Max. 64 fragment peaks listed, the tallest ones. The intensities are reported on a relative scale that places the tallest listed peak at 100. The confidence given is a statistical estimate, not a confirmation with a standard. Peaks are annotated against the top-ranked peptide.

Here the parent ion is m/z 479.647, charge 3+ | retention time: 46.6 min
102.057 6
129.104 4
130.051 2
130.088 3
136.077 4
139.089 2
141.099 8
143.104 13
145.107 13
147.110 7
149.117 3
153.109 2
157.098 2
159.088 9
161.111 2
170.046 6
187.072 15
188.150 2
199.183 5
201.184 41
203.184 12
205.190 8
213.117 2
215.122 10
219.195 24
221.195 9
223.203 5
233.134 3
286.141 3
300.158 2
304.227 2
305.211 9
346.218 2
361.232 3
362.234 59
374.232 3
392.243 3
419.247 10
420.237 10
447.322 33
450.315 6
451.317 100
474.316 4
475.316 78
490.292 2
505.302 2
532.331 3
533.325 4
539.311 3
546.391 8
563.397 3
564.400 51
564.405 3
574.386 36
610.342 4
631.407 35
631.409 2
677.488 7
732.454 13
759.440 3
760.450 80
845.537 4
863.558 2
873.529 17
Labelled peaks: y1 +K[iTRAQ8plex] at 451.317 | y2 +I at 564.400 | y3 +I at 677.488 | y5 +GE at 863.558 | b1 +[iTRAQ8plex]-G at 362.234 | b2 +L at 475.316 | b3 +V at 574.386 | b4 +G at 631.407 | b5 +E at 760.450 | b6 +I at 873.529 | y5-H2O at 845.537 | a2 at 447.322 | a3 at 546.391 | a5 at 732.454 | internal-VG-CO at 129.104 | internal-VG at 157.098 | internal-GE at 187.072 | internal-VGE at 286.141 | internal-GEI at 300.158 | intact tag at 305.211
Proposed sequence: [iTRAQ8plex]-GLVGEIIK[iTRAQ8plex]
Conf.: 99%
Modified residues: an iTRAQ 8-plex tag on the N-terminus and an iTRAQ 8-plex tag on K8
Elemental formula: C52[13C]14H117N15[15N]2O17
Bonds covered: 7 of 7
Neutral mass: 1435.919 Da

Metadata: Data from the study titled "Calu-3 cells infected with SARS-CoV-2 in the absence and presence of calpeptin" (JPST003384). Sample origin: Homo sapiens. Sample details: strain: Calu-3; material: cells. For digestion, trypsin was used. The data come from TripleTOF 5600.